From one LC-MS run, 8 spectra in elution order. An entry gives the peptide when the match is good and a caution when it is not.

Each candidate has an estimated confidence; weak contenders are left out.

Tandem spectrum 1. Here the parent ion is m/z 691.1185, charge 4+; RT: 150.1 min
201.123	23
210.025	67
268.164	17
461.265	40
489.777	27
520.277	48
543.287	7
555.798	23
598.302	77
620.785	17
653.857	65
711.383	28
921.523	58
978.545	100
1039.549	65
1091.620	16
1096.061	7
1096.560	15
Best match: AVASLKPGLQESEETELGPLISAQHR selected as M+1
Chance of being right: 60%
Other contenders: n/a
Measured neutral mass: 2760.445 Da (M+1 peak)
Peaks accounted for:
* 598.302 = y5
* 711.383 = y6
* 921.523 = y8
* 461.265 = y8++
* 978.545 = y9
* 489.777 = y9++
* 1091.620 = y10
* 1096.061 = y20++
* 201.123 = int SL
* 268.164 = int PGL
* 1096.560 = y20++ M+1

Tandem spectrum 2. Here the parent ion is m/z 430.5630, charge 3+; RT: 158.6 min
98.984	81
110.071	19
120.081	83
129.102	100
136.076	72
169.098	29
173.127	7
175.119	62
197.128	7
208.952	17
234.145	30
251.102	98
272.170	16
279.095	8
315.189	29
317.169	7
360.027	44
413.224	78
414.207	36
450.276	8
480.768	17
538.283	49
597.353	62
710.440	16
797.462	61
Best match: GGVDYSLFFRK selected as M+1
Chance of being right: 99%
Other contenders: n/a
Mods: none
Formula: C61H89N15O16
Organism: Pseudomonas putida
Measured neutral mass: 1288.667 Da (M+1 peak)
Peaks accounted for:
* 450.276 = y3
* 597.353 = y4
* 710.440 = y5
* 797.462 = y6
* 480.768 = y7++
* 538.283 = y8++
* 129.102 = y1-H2O
* 120.081 = imm. F
* 136.076 = imm. Y

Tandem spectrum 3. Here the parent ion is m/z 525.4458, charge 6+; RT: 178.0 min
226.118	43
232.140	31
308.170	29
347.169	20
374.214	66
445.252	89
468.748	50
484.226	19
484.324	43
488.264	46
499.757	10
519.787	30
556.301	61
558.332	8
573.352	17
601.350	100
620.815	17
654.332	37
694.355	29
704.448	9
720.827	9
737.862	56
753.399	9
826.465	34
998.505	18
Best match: AVHILGLLSDGGVHSHQDHLVAMAELAAQR selected as M+2
Chance of being right: 30%
Other contenders: AVHLLGLLSDGGVHSHQDHIVAMAELAAQR selected as M+2 30%
Leucine and isoleucine cannot be told apart here.
Measured neutral mass: 3146.631 Da (M+2 peak)
Peaks accounted for, taking the likeliest candidate:
* 374.214 = y3
* 445.252 = y4
* 558.332 = y5
* 308.170 = b3
* 704.448 = b7
* 998.505 = y18-NH3++
* 573.352 = b6-H2O

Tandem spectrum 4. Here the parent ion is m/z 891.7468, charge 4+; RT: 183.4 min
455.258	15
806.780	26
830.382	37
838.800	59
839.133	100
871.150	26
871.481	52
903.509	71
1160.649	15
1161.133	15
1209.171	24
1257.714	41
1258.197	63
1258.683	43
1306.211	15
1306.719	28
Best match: AQAALLGQTPPPPPPVIKPAATTQYFLQAGSFRK selected as M+2
Chance of being right: 60%
Other contenders: n/a
Measured neutral mass: 3562.958 Da (M+2 peak)
Peaks accounted for:
* 1160.649 = y21++
* 1209.171 = y22++
* 1257.714 = y23++
* 838.800 = y23+++
* 1306.211 = y24++
* 871.150 = y24+++
* 903.509 = y25+++
* 455.258 = b5
* 839.133 = y23+++ M+1
* 871.481 = y24+++ M+1
* 1306.719 = y24++ M+1

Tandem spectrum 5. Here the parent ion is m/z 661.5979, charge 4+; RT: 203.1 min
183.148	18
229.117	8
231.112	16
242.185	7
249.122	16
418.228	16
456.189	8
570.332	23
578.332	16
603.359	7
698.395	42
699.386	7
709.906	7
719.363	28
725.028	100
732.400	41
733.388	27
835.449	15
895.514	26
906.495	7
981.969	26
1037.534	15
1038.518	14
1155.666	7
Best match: LDIKPLGTMAHEWIMAHQQLGPR selected as M+1
Chance of being right: 90%
Other contenders: n/a
Mods: none
Formula: C118H188N34O31S2
Organism: Pseudomonas putida
Measured neutral mass: 2642.362 Da (M+1 peak)
Peaks accounted for:
* 570.332 = y5
* 698.395 = y6
* 835.449 = y7
* 418.228 = y7++
* 1037.534 = y9
* 981.969 = y17++
* 1038.518 = y18++
* 725.028 = y19+++
* 229.117 = b2
* 242.185 = int IK

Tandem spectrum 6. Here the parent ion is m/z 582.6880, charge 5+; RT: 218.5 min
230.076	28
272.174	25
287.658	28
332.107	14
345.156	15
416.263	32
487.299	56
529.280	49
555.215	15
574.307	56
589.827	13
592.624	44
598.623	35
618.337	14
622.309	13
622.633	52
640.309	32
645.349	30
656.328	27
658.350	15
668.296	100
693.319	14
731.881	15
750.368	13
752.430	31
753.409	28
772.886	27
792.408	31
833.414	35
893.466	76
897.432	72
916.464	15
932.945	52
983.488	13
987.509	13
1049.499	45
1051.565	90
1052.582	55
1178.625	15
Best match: IASAWIGDGATAESDFHTALTFAHVYR selected as M+2
Chance of being right: 90%
Other contenders: n/a
Mods: none
Formula: C132H191N35O40
Measured neutral mass: 2908.404 Da (M+2 peak)
Peaks accounted for:
* 574.307 = y4
* 287.658 = y4++
* 645.349 = y5
* 792.408 = y6
* 893.466 = y7
* 1178.625 = y10
* 589.827 = y10++
* 658.350 = y11++
* 731.881 = y12++
* 897.432 = y15++
* 598.623 = y15+++
* 932.945 = y16++
* 622.309 = y16+++
* 983.488 = y17++
* 529.280 = b5
* 1049.499 = b21-H2O++
* 230.076 = int GDG
* 332.107 = int ESD
* 345.156 = int SAW

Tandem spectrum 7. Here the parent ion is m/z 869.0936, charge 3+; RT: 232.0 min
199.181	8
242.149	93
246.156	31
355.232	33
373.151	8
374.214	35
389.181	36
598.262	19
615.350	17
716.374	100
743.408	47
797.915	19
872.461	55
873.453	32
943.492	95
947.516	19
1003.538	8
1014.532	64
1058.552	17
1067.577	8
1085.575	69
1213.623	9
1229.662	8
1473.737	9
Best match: GSVDAWVIWDPYQAAAEQQLQAR selected as M+3
Chance of being right: 90%
Other contenders: n/a
Mods: none
Formula: C117H172N32O36
Organism: Pseudomonas putida
Measured neutral mass: 2604.259 Da (M+3 peak)
Peaks accounted for:
* 246.156 = y2
* 374.214 = y3
* 615.350 = y5
* 743.408 = y6
* 872.461 = y7
* 943.492 = y8
* 1014.532 = y9
* 1085.575 = y10
* 1213.623 = y11
* 1473.737 = y13
* 598.262 = b6-H2O
* 242.149 = int QL
* 373.151 = int DAW
* 389.181 = int PYQ

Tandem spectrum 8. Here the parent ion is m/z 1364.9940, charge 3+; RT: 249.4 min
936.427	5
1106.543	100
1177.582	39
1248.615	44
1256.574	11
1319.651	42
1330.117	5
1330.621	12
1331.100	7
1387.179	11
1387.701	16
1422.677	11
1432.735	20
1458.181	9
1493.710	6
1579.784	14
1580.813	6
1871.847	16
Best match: C[Carbamidomethyl]AGFIHKGNEGVMVGGDAAPELTEAFLAAAPSIAEAYEAR selected as M+2
Chance of being right: 60%
Other contenders: n/a
Measured neutral mass: 4091.960 Da (M+2 peak)
Peaks accounted for:
* 1106.543 = y10
* 1177.582 = y11
* 1248.615 = y12
* 1319.651 = y13
* 1432.735 = y14
* 1871.847 = b19
* 936.427 = b19++
* 1256.574 = b25++
* 1330.117 = b26++
* 1330.621 = b26++ M+1

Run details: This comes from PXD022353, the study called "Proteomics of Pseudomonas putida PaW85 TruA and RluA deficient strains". The sample analysed here came from Pseudomonas putida KT2440. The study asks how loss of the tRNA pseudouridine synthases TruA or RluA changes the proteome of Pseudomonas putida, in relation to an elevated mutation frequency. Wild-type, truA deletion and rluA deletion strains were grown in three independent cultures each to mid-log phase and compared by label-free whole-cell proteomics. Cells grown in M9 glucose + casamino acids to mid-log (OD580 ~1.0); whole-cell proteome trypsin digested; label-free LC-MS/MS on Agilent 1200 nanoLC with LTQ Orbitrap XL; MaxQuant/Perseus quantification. Conditions of this sample: strain: PaW85 (KT2440 isogenic); material: whole cells; genotype: wild type; medium: M9 glucose + casamino acids; time: mid-log phase. Digestion enzyme: trypsin. Acquisition was done on LTQ Orbitrap XL.